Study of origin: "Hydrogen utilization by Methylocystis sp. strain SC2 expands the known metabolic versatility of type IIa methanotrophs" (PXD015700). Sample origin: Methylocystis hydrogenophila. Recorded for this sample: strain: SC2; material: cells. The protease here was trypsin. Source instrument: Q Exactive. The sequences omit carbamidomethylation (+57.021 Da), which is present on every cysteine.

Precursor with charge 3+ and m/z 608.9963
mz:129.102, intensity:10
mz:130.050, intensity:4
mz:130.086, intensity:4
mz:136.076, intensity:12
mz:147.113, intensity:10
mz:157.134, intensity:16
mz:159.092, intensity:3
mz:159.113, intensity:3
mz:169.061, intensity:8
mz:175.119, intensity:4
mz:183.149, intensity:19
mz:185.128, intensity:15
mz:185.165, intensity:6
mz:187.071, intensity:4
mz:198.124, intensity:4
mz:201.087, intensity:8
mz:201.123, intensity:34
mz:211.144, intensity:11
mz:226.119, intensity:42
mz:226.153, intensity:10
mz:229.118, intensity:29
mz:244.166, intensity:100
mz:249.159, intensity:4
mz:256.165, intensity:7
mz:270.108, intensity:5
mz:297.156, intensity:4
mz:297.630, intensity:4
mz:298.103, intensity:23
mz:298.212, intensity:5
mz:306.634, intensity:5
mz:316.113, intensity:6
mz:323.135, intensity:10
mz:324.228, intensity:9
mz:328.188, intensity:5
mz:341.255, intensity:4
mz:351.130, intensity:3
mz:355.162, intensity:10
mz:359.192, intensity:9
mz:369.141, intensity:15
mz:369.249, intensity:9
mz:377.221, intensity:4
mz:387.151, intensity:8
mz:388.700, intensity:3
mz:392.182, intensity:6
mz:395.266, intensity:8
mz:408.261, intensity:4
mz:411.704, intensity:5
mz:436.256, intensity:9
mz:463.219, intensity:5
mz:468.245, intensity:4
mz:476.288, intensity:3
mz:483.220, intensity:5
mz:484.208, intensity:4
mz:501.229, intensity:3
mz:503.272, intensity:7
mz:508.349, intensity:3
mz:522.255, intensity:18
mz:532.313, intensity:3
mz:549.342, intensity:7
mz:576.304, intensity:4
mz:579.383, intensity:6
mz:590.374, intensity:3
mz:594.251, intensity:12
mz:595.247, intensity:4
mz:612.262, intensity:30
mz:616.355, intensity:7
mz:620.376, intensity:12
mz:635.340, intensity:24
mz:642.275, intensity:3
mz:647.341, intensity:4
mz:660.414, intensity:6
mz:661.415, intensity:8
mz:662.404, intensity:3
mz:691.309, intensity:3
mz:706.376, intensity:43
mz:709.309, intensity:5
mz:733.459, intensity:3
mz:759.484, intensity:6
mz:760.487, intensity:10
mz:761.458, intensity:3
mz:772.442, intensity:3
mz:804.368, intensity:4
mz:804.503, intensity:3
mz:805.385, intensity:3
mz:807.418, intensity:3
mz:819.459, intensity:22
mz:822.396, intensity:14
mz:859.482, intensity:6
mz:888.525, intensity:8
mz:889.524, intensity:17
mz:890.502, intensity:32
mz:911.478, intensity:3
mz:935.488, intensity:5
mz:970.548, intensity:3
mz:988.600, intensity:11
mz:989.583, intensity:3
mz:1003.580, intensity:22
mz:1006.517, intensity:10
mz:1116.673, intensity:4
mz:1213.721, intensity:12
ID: EGEAPQPLLALAIYDPK (0.99)
Modifications: none; Formula: C84H133N19O26; Monoisotopic mass: 1823.9669 Da; Matched intensity: 70%
Explained peaks:
  129.102 y1-H2O
  130.086 y1-NH3
  136.076 imm(Y)
  147.113 y1
  157.134 internal-LA-CO
  169.061 b2-H2O
  183.149 internal-PL-CO
  185.128 internal-LA
  187.071 b2
  198.124 internal-PQ-CO
  201.087 internal-EA
  211.144 internal-PL
  226.119 internal-PQ
  226.153 y2-H2O
  244.166 y2
  256.165 internal-ALA
  297.156 internal-APQ
  298.103 b3-H2O
  298.212 internal-LLA
  316.113 b3
  324.228 internal-PLL
  355.162 internal-GEAP
  359.192 y3
  369.141 b4-H2O
  369.249 internal-LALA
  387.151 b4
  392.182 internal-IYD
  395.266 internal-PLLA
  436.256 internal-PQPL
  463.219 internal-AIYD
  484.208 b5
  508.349 internal-PLLAL
  522.255 y4
  549.342 internal-PQPLL
  579.383 internal-PLLALA
  594.251 b6-H2O
  612.262 b6
  620.376 internal-PQPLLA
  635.340 y5
  691.309 b7-H2O
  706.376 y6
  709.309 b7
  819.459 y7
  822.396 b8
  890.502 y8
  935.488 b9
  1003.580 y9
  1006.517 b10
  1116.673 y10
  1213.721 y11